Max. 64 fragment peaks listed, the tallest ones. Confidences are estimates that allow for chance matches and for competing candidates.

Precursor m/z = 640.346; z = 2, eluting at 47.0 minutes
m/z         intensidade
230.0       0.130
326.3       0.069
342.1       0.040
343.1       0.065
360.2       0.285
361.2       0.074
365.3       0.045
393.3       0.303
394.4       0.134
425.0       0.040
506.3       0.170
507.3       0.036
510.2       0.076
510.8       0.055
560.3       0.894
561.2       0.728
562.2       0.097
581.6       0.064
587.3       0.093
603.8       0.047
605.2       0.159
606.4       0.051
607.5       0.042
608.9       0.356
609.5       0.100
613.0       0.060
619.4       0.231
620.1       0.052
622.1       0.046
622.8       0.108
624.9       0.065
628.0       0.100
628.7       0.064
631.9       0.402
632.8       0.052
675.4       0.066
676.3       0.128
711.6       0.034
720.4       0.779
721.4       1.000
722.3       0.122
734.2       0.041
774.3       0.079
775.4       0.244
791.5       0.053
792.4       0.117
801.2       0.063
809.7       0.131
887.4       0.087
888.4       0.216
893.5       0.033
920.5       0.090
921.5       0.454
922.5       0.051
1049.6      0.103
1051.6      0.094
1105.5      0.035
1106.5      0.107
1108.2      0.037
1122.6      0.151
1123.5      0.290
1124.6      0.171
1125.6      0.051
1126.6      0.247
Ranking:
1) (tmt)-YLVDAEQGR - very strong
Modified residues: a TMT 6/10/11-plex tag on the N-terminus
Calculated mass: 1278.6771 Da
Bonds covered: 6 of 8
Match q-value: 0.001
Peaks accounted for:
560.3	y5+
720.4	b4+
393.3	b1+
360.2	y3+
506.3	b2+
587.3	b3-H2O+
920.5	b6+
887.4	y8+
774.3	y7+
361.2	y3+ isotope
343.1	y3-NH3+
791.5	b5+
365.3	a1+
342.1	y3-H2O+
507.3	b2+ isotope
1105.5	b8+

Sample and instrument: The sample was sourced from Homo sapiens. Sample conditions: fraction: 18. Cleaved with trypsin. Fragment spectra were generated by CID and measured on Orbitrap Fusion Lumos. The fragment scans are low resolution (about ±0.5 m/z).